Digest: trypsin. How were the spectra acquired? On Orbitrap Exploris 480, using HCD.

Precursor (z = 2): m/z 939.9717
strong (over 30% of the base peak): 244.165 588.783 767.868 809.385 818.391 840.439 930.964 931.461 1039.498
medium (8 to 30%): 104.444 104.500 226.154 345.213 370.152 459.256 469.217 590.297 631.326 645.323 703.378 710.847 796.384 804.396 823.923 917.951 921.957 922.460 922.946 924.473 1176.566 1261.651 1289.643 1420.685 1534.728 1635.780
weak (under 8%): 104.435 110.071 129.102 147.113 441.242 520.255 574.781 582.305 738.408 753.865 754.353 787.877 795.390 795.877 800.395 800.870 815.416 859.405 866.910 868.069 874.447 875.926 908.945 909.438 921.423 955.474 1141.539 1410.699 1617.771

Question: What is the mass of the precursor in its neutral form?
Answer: (m/z − 1.00728) × 2 = 1877.929 Da.

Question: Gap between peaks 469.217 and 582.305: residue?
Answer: The step is 113.088; leucine or isoleucine (L/I) has residue mass 113.084 and matches it.

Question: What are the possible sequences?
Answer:
  MTHVIRGEDHIMNTPK | 99%

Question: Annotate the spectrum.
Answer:
110.07,imm(H)
129.10,y1-H2O
147.11,y1
226.15,y2-H2O
244.17,y2
345.21,y3
370.15,b3
441.24,y4-H2O
459.26,y4
469.22,b4
520.26,b9++
582.31,b5
588.78,b10++
590.30,y5
645.32,b11++
703.38,y6
710.85,b12++
738.41,b6
767.87,b13++
809.39,b14-H2O++
815.42,y14-NH3++
818.39,b14++
823.92,y14++
840.44,y7
866.91,b15++
874.45,y15++
924.47,b8
930.96,prec-H2O++
931.46,prec-NH3++
955.47,y8
1039.50,b9
1141.54,y10
1176.57,b10
1261.65,a11
1289.64,b11
1410.70,y12
1420.69,b12
1534.73,b13
1617.77,b14-H2O
1635.78,b14

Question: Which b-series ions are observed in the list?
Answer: b3, b4, b5, b6, b8, b9, b10, b11, b12, b13, b14 and b15.

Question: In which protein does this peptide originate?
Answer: Glutamate--tRNA ligase (gltX, B2UN91), residues 168 to 183.

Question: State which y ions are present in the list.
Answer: y1, y2, y3, y4, y5, y6, y7, y8, y10, y12, y14 and y15.